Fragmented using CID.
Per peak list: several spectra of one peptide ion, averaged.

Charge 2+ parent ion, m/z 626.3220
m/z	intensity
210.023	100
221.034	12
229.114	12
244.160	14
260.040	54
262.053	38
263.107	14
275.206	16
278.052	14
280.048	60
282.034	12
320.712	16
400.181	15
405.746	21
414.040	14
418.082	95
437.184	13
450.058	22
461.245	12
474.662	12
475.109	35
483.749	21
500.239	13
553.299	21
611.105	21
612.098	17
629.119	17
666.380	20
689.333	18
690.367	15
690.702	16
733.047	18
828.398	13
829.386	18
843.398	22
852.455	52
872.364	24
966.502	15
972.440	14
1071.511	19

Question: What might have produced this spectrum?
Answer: DGINWLDYKK
Confidence: 0.99
Also possible: none

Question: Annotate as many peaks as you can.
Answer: 275.206 is y2 | 400.181 is b4 | 483.749 is y7 2+ | 553.299 is y4 | 666.380 is y5 | 852.455 is y6 | 966.502 is y7

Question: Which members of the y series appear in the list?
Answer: y2, y4, y5, y6 and y7.